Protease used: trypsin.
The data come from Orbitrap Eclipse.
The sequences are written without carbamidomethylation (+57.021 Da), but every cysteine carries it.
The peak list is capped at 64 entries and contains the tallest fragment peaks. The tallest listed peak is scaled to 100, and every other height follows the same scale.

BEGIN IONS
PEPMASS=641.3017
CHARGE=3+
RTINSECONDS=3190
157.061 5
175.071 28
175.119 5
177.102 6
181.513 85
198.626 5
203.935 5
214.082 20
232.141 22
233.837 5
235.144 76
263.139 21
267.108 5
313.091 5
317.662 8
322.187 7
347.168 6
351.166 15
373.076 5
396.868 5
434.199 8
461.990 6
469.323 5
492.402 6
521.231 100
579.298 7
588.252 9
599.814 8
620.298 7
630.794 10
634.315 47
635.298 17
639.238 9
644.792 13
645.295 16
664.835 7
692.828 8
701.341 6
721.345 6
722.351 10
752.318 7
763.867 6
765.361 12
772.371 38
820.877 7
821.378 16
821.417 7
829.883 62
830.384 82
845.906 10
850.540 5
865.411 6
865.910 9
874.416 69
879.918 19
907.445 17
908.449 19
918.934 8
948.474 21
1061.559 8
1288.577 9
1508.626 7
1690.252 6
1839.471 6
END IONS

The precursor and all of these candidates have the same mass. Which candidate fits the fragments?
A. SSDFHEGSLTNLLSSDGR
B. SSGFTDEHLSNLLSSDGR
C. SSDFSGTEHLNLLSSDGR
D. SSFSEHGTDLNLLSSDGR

B, namely SSGFTDEHLSNLLSSDGR. Matching the b and y ions to the spectrum gives 13 for A, 18 for B, 13 for C and 13 for D.

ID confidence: 0.99
Matched peaks: b2-H2O+ 157.061, b2+ 175.071, y1+ 175.119, b3-H2O+ 214.082, y2+ 232.141, internal-EH 267.108, y6++ 317.662, y3+ 347.168, y4+ 434.199, y5+ 521.231, b11++ 588.252, y11++ 599.814, y6+ 634.315, precursor-H2O+++ 635.298, b12++ 644.792, b12++ M+1 645.295, b13-NH3++ 692.828, b13++ 701.341, y14++ 772.371, y15++ 845.906, y16-H2O++ 865.411, y16-NH3++ 865.910, y16++ 874.416, y9+ 948.474, y10+ 1061.559, b12+ 1288.577